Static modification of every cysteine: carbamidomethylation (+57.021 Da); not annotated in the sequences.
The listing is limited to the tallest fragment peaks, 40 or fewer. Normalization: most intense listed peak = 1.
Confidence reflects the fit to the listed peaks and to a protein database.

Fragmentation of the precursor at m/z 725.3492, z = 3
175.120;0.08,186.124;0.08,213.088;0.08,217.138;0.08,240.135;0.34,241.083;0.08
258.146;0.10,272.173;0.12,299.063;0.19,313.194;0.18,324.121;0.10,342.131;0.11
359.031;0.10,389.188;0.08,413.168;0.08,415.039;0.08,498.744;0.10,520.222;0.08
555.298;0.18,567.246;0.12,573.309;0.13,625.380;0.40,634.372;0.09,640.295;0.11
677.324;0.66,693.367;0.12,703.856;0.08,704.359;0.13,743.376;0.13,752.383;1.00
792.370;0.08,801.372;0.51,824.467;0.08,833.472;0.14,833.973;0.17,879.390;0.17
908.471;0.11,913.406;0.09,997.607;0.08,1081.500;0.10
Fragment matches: nothing assigned
Call: no peptide assigned

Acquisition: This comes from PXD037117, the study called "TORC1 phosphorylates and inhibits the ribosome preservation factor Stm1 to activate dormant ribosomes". The study covers Saccharomyces cerevisiae and Homo sapiens. Conditions of this sample: extract: phosphopeptides (Fe(III)-IMAC enrichment). The instrument was Orbitrap Fusion Lumos.